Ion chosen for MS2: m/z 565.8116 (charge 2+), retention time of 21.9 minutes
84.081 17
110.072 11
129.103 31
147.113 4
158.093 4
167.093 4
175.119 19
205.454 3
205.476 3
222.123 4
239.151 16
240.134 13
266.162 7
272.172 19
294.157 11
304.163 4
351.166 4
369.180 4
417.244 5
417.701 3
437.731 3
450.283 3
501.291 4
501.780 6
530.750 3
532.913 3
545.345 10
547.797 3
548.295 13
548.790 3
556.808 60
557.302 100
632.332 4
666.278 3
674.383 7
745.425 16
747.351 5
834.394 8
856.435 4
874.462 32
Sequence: QKEAEKLER (99%)
Formula: C47H83N15O17; Cleavages seen: 8 of 8; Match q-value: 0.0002; From protein: Ribosome biogenesis protein NOP53 (NOP53, Q9NZM5); Location: 269-277; Residues the ladder does not order: none
Peaks accounted for: 84.081 imm. K-NH3, 158.093 y1-NH3, 175.119 y1, 239.151 b2-H2O, 240.134 b2-NH3, 304.163 y2, 369.180 b3-NH3, 417.244 y3, 437.731 y7^2+, 501.780 y8^2+, 545.345 y4, 556.808 p-H2O^2+, 557.302 p-NH3^2+, 674.383 y5, 745.425 y6, 874.462 y7

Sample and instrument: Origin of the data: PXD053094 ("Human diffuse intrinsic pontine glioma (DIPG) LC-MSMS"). Sample origin: Homo sapiens. Recorded for this sample: material: anti-Flag immunoprecipitate from whole-cell lysate; extract: Flag affinity pull-down, SDS-PAGE gel bands. The sample was digested using trypsin. The mass spectrometer used was Q Exactive HF, with HCD as the fragmentation method.